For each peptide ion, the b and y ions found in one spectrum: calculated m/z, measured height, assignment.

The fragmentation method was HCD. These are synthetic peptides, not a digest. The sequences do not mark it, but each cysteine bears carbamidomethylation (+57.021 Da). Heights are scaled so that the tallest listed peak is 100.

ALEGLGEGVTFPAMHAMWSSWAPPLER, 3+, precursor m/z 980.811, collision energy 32
175.119 16 y1
185.128 35 b2
304.162 3 y2
306.179 3 y5++
314.171 6 b3
371.193 23 b4
484.277 5 b5
514.298 9 y4
541.298 4 b6
611.351 100 y5
670.341 3 b7
682.388 27 y6
727.362 2 b8
784.377 9 y13++
826.430 2 b9
868.468 12 y7
885.416 3 y15++
933.943 32 y16++
955.500 17 y8
1007.477 12 y17++
1042.532 33 y9
1058.001 14 y18++
1107.535 5 y19++
1136.046 16 y20++
1200.567 3 y21++
1228.611 28 y10
1229.078 14 y22++
1285.620 2 y23++
1314.130 3 y24++
1359.651 29 y11
1430.688 28 y12
1567.747 22 y13
1698.788 8 y14
1769.825 4 y15
1866.878 24 y16

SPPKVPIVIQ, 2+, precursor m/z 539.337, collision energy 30
147.076 100 y1
185.092 18 b2
260.160 67 y2
282.145 3 b3
409.760 19 b8++
466.302 7 b9++
509.308 25 b5
569.366 11 y5
719.445 29 b7
818.513 91 b8
893.582 31 y8
931.598 45 b9

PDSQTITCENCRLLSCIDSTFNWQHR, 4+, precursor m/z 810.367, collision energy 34
175.119 100 y1
213.087 90 b2
300.119 34 b3
312.178 30 y2
370.683 8 y5++
428.178 28 b4
440.236 41 y3
444.217 11 y6++
494.741 8 y7++
529.225 21 b5
538.257 18 y8++
626.316 54 y4
642.309 13 b6
731.806 11 b12++
732.328 8 y11++
740.359 75 y5
844.890 7 b14++
887.427 63 y6
888.928 6 y14++
966.979 22 y15++
988.475 37 y7
1075.507 51 y8
1104.015 6 y17++
1168.537 9 y18++
1190.534 45 y9
1299.076 21 y20++
1303.618 8 y10
1463.648 6 y11
1550.681 6 y12

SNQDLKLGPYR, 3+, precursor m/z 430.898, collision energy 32
175.119 15 y1
202.082 16 b2
218.121 16 y3++
246.632 5 y4++
330.141 1 b3
338.182 12 y2
367.221 15 y6++
423.763 12 y7++
435.235 33 y3
445.168 3 b4
481.277 7 y8++
492.257 100 y4
545.306 6 y9++
558.252 1 b5
602.328 4 y10++
605.341 81 y5
733.436 17 y6
846.520 7 y7
961.547 3 y8

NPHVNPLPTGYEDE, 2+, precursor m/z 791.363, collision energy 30
148.060 23 y1
212.103 4 b2
263.087 42 y2
349.162 12 b3
386.709 6 b7++
392.130 12 y3
435.235 2 b8++
448.230 36 b4
485.759 1 b9++
514.270 4 b10++
555.193 4 y4
562.273 32 b5
595.801 3 b11++
612.215 5 y5
659.326 8 b6
660.323 6 b12++
713.262 5 y6
772.410 98 b7
810.315 100 y7
869.463 3 b8
923.399 2 y8
970.510 10 b9
1020.452 7 y9
1027.532 23 b10
1190.595 17 b11
1319.638 9 b12
1434.665 1 b13